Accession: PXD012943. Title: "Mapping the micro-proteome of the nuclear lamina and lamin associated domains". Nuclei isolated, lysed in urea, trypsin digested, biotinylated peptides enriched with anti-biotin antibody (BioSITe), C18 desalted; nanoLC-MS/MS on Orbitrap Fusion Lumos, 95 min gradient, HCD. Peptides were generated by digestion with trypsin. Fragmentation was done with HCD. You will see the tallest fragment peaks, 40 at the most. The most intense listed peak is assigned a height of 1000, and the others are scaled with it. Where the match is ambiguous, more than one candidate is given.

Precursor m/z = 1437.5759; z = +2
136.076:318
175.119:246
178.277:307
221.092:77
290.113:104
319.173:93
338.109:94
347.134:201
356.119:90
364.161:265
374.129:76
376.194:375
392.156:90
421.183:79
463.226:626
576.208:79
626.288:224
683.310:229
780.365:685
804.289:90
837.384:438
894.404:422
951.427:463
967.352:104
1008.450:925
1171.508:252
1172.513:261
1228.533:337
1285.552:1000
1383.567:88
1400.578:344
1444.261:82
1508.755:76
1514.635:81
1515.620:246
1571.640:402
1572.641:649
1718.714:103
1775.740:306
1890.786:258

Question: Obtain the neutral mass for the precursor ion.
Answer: 2873.137 Da, found by subtracting 1.00728 from the m/z and multiplying the difference by 2.

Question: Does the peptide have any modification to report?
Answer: No modification to report.

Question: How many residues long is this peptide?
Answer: 33 residues in total.

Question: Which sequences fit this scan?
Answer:
  GGGGYGGSGDGYNGFGNDGGYGGGGPGYSGGSR (0.99)

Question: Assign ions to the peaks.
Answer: 136.076 (imm(Y)), 175.119 (y1), 221.092 (int(GY)), 319.173 (y3), 364.161 (a5), 376.194 (y4), 392.156 (b5), 463.226 (y5), 626.288 (y6), 683.310 (y7), 780.365 (y8), 804.289 (b11-18), 837.384 (y9), 894.404 (y10), 951.427 (y11), 967.352 (b12-18), 1008.450 (y12), 1171.508 (y13), 1172.513 (y13 iso1), 1228.533 (y14), 1285.552 (y15), 1383.567 (y16-17), 1400.578 (y16), 1514.635 (y17), 1571.640 (y18), 1572.641 (y18 iso1), 1718.714 (y19), 1775.740 (y20)

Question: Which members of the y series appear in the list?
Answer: y1, y3, y4, y5, y6, y7, y8, y9, y10, y11, y12, y13, y14, y15, y16, y17, y18, y19 and y20.

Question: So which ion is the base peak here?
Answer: You are looking at y15 at m/z 1285.552, which corresponds to the last 15 residues (GGYGGGGPGYSGGSR), charge 1+.